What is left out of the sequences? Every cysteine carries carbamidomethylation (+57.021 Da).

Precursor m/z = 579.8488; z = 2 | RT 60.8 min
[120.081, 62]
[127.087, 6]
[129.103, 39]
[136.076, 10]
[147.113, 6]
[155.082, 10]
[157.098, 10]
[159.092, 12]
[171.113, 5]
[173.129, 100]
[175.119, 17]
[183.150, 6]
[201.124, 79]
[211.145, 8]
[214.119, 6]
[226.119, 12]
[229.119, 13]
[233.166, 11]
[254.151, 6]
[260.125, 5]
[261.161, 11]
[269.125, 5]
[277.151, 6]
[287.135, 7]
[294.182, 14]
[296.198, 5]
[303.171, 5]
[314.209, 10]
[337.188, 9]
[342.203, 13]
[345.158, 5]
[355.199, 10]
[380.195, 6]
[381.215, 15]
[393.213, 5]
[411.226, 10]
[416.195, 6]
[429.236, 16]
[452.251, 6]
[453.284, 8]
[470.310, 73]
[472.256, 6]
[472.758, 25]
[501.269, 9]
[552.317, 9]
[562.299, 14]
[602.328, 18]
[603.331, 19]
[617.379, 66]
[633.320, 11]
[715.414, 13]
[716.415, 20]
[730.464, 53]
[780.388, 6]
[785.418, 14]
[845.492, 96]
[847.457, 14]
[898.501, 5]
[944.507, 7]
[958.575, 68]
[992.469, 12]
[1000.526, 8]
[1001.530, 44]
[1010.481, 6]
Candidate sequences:
1. SLLDLFPVVR	confident, 99%
Chemical formula: C55H91N13O14
Calculated monoisotopic mass: 1157.6808 Da
Precursor mass error: +1.9 ppm
Order not shown by the fragments: S1-L2, P7-V9
Labelled peaks: {"F immonium": 120.08, "a2": 173.13, "y1": 175.12, "b2": 201.12, "int. LD": 229.12, "int. LF-CO": 233.17, "int. LF": 261.16, "b3-H2O": 296.20, "b3": 314.21, "int. LLD": 342.20, "b4-H2O": 411.23, "b4": 429.24, "y4-NH3": 453.28, "y4": 470.31, "y5": 617.38, "y6": 730.46, "y7": 845.49, "y8": 958.58}

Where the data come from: The material is from Arabidopsis thaliana. The protease here was trypsin. Precursors were fragmented using HCD; instrument: Orbitrap Fusion Lumos.